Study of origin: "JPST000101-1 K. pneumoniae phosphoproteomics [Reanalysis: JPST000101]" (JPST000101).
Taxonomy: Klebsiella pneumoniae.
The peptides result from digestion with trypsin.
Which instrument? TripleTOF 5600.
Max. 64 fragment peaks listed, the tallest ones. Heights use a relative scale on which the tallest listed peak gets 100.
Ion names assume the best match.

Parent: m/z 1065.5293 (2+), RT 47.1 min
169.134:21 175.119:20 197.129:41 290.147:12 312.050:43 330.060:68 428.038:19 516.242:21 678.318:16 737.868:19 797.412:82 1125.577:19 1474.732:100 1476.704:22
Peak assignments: 175.119 is y1, 290.147 is y2, 516.242 is y4, 797.412 is y7, 1474.732 is y13, 737.868 is y13++, 169.134 is internal PV-CO, 197.129 is internal PV, 678.318 is internal PHDNTL
Peptide matches:
1. DSSAPVVPHDNTLPLAPEDR, probability 90%
PTMs: none | Formula: C91H144N26O33 | Monoisotopic mass: 2129.0389 Da | Mass error: +2.4 ppm | Intensity explained: 66% | Backbone bonds with an ion: 5 of 19 | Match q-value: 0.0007 | Neutral mass: 2129.044 Da